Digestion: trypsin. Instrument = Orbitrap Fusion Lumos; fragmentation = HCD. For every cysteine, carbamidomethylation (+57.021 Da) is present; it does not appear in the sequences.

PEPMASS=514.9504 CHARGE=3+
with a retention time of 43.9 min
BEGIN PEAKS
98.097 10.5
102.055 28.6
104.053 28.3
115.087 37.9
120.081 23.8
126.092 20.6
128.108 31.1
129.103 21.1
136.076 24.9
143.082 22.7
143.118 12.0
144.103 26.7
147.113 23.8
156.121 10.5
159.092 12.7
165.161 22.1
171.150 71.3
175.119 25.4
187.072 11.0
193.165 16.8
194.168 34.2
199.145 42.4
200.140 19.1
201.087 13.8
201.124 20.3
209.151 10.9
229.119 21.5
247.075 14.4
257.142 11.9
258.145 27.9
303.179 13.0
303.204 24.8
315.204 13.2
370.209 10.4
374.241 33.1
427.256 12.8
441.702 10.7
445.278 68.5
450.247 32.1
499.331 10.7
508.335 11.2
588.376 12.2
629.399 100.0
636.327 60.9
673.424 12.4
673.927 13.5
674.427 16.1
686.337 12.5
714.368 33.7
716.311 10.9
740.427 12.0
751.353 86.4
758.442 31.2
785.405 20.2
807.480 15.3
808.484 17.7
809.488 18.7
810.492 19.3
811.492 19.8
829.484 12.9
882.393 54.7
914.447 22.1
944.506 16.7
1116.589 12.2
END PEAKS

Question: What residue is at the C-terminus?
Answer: It is lysine (K).

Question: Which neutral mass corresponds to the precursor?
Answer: 1541.829 Da, which is the difference m/z − 1.00728 multiplied by 3.

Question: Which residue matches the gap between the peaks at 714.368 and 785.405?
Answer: The residue mass of alanine (A) is 71.037, which matches the gap of 71.037.

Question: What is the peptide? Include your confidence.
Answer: VVVETADAEIAAAGVK
Assignment confidence: 0.99
Not ruled out: none in contention

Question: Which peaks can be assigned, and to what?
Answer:
147.113 → y1 +K
303.204 → y3 +GV
374.241 → y4 +A
445.278 → y5 +A
629.399 → y7 +IA
315.204 → y7^2
758.442 → y8 +E
829.484 → y9 +A
944.506 → y10 +D
1116.589 → y12 +TA
199.145 → b2 +VV
427.256 → b4 +VE
714.368 → b7 +TAD
785.405 → b8 +A
914.447 → b9 +E
129.103 → y1-18
740.427 → y8-18
171.150 → a2
102.055 → Imm-E

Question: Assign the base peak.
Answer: The ion y7 accounts for m/z 629.399: the last 7 residues (IAAAGVK), charge 1+.

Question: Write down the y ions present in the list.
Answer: y1, y3, y4, y5, y7, y8, y9, y10 and y12.

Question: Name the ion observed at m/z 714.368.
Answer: Peak m/z 714.368 -> b7: the first 7 residues (VVVETAD), charge 1+.

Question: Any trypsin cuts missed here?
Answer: None.